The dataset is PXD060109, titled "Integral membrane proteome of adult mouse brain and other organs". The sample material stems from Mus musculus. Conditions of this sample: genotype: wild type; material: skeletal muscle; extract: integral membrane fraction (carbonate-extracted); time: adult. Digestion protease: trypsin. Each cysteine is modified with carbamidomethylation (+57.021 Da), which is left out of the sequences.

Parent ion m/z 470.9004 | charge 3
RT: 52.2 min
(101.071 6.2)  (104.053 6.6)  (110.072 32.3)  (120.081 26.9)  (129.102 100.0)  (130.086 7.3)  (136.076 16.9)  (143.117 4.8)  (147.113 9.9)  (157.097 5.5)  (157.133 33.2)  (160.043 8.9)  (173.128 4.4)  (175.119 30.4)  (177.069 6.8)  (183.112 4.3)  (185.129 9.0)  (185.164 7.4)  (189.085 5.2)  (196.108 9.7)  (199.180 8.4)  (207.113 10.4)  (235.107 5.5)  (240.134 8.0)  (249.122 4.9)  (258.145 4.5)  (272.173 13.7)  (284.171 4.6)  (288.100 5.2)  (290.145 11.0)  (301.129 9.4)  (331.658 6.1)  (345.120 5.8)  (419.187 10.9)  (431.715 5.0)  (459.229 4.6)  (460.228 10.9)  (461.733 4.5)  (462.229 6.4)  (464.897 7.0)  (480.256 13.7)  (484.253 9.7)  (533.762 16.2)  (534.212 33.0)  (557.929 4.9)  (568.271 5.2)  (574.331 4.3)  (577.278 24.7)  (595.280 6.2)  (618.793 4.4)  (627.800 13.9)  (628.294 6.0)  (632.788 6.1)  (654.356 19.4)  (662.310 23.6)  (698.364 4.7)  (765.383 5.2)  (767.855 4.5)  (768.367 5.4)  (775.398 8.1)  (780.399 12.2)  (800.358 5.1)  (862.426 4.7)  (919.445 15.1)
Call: (+27.99)-KTSFGSLKDEDR (75%); else K(+27.99)TSFGSLKDEDR (10%)
Localization is not certain.
Labelled peaks (first sequence):
- 120.08: imm. F
- 129.10: a1
- 157.10: b1
- 175.12: y1
- 189.09: int. TS
- 207.11: int. SF-28
- 235.11: int. SF
- 240.13: b2-18
- 258.15: b2
- 290.15: y2
- 331.66: y5^2
- 419.19: y3
- 431.72: y7^2
- 460.23: y8^2
- 464.90: prec-18^3
- 533.76: y9^2
- 534.21: y4
- 568.27: y10-18^2
- 577.28: y10^2
- 618.79: b11^2
- 627.80: y11^2
- 662.31: y5
- 775.40: y6
- 862.43: y7
- 919.45: y8